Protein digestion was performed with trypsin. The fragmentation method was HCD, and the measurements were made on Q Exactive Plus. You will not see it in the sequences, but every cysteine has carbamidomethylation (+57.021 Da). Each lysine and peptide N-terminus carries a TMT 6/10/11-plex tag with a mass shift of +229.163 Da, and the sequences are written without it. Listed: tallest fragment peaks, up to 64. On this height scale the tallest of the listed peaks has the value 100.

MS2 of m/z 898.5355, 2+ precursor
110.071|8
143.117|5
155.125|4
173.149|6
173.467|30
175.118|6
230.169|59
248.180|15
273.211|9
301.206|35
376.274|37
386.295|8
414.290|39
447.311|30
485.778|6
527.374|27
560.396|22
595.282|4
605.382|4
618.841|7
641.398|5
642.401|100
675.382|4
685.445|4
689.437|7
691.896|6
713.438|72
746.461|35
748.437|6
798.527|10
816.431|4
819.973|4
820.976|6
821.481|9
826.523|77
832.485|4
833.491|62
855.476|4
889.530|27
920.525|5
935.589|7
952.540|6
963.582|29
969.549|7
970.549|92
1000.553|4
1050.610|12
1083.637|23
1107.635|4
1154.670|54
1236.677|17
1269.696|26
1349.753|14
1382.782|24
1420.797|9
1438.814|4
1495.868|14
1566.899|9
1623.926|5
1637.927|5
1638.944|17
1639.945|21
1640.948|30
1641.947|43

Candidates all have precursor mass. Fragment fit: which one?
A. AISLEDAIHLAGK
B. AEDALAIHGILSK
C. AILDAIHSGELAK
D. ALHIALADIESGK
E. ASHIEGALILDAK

AILDAIHSGELAK (C). In terms of matched b and y ions, the counts are 8 for A, 5 for B, 29 for C, 8 for D and 8 for E.

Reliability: 0.99
Ions assigned: 376.274 = y(1); 447.311 = y(2); 560.396 = y(3); 689.437 = y(4); 746.461 = y(5); 833.491 = y(6); 970.549 = y(7); 485.778 = y(7)++; 1083.637 = y(8); 1154.670 = y(9); 1269.696 = y(10); 1382.782 = y(11); 691.896 = y(11)++; 1495.868 = y(12); 748.437 = y(12)++; 301.206 = b(1); 414.290 = b(2); 527.374 = b(3); 642.401 = b(4); 713.438 = b(5); 826.523 = b(6); 963.582 = b(7); 1050.610 = b(8); 1107.635 = b(9); 1236.677 = b(10); 618.841 = b(10)++; 1349.753 = b(11); 675.382 = b(11)++; 1420.797 = b(12); 952.540 = y(7)-H2O; 273.211 = a(1); 386.295 = a(2); 685.445 = a(5); 798.527 = a(6); 935.589 = a(7); 889.530 = precursor-H2O++; 110.071 = immonium H; 230.169 = tag ion